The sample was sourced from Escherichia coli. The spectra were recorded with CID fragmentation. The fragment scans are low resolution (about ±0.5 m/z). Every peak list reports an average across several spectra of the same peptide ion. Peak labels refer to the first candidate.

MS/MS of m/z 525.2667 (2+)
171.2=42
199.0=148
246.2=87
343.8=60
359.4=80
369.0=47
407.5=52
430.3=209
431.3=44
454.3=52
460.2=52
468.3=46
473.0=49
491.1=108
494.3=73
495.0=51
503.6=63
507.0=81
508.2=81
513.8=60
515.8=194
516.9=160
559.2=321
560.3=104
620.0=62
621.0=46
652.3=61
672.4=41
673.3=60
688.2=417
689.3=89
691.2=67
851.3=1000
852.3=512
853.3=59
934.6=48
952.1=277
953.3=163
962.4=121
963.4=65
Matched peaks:
246.2	y2 +AR
430.3	y4 +AI
559.2	y5 +E
688.2	y6 +E
851.3	y7 +Y
952.1	y8 +T
199.0	b2 +PT
491.1	b4 +YE
620.0	b5 +E
691.2	b6 +A
473.0	b4-H2O
673.3	b6-H2O
171.2	a2
431.3	y4 13C
560.3	y5 13C
689.3	y6 13C
852.3	y7 13C
Top hit: PTYEEAIAR - almost certain
Calculated monoisotopic mass: 1048.5189 Da
Share of listed intensity explained: 67%
Cleavages seen: 7 of 8
Protein match: Large ribosomal subunit protein uL10 (rplJ, P0A7J3)
Residues: 130-138
Protein's organism: Escherichia coli
Residues whose order the peaks leave open: A8-R9